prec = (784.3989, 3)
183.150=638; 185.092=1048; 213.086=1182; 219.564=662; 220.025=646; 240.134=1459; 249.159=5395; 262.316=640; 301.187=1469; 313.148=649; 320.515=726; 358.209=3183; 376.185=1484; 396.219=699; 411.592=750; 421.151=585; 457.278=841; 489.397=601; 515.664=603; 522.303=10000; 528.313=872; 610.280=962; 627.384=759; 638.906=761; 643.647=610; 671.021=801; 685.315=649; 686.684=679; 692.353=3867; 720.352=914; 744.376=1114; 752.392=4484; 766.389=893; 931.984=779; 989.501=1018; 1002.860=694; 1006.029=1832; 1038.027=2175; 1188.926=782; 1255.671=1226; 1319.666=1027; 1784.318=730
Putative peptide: YIPDTGKEKPM[+15.9949]YGEVVAVGPGK
Match confidence: 0.90
PTMs: oxidation on M11 | Chemical formula: C106H167N25O33S | Calculated mass: 2350.1879 Da | Mass error: -5.5 ppm | Share of listed intensity explained: 42% | Bond coverage: 10 of 21 | Observed mass: 2350.175 Da | Order taken from the database: Y1-I2, T5-K9, P10-Y12, G13-V15, P20-K22
Matched peaks: a_2 249.159, y_20^3 692.353, y_4 358.209, y_20^2 1038.027, y_20-CH4SO^2 1006.029, y_3 301.187, y_13-CH4SO 1255.671, y_13 1319.666, y_19^2 989.501, b_12^2 720.352, y_6 528.313, y_5 457.278, y_18^2 931.984, y_7 627.384

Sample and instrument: The biological material was derived from Chlorobaculum tepidum TLS. Recorded for this sample: material: whole cell lysate; time: 40 hours post incubation. Digestion was done with trypsin. Fragmentation mode: HCD.